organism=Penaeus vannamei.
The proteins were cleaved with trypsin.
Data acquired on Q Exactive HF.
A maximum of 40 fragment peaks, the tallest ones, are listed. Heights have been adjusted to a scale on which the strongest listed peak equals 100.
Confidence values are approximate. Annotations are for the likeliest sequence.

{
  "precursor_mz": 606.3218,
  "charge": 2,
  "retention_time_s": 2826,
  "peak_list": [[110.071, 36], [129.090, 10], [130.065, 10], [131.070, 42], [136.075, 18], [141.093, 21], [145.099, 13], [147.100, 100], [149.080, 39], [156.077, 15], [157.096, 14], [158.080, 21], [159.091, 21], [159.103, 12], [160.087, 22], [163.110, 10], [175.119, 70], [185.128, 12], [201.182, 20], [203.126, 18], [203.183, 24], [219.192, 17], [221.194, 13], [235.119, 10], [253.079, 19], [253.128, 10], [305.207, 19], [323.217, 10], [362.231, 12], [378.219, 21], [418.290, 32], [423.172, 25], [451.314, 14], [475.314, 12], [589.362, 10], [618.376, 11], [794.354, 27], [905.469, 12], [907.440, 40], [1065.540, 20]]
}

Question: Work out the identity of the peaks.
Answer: 175.119 is y1, 418.290 is b1, 794.354 is y6, 159.091 is Imm-W, 475.314 is b2, 905.469 is b5-NH3, 589.362 is b3

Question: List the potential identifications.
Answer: (itraq8)-IGNWFDR
Confidence in the match: 95%
Competing matches: -

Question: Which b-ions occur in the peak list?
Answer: b1, b2 and b3.

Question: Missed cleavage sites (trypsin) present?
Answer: Missed cleavages: none.